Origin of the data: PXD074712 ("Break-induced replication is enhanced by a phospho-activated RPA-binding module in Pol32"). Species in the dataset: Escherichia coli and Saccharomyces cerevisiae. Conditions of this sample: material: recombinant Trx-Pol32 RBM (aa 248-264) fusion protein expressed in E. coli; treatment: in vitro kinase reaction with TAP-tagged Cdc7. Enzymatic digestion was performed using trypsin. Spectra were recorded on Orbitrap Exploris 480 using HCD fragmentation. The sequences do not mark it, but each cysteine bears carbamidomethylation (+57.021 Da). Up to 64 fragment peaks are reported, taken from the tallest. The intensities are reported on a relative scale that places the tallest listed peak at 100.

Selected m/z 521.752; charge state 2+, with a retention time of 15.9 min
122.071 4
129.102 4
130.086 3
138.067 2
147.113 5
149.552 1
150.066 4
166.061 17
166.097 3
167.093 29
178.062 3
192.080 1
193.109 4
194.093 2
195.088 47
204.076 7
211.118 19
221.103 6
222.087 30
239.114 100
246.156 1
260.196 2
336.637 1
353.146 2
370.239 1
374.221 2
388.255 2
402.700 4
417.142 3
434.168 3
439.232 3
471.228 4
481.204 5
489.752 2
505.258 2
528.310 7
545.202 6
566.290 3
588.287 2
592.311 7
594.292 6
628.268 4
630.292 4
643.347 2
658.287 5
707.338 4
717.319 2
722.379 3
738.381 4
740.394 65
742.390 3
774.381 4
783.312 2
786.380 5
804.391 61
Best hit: THPDGM[Oxidation]QIK
Confidence: confident
Alternative assignments: none found
Modifications: oxidation on M6 | Calculated monoisotopic mass: 1041.4913 Da | Matched intensity: 61% | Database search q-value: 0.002 | Observed mass: 1041.489 Da
Peaks accounted for: y1 147.113, y2 260.196, y3 388.255, y5 592.311, y6 707.338, y7 804.391, y7++ 402.700, y8++ 471.228, b2 239.114, b7 783.312, y1-H2O 129.102, y1-NH3 130.086, y5-CH4SO 528.310, y7-CH4SO 740.394, y7-H2O 786.380, y8-CH4SO++ 439.232, b2-H2O 221.103, a2 211.118, precursor-CH4SO++ 489.752, int PDGM[Oxidation] 417.142, int PDGM[Oxidation]Q 545.202, int PDGM[Oxidation]QI 658.287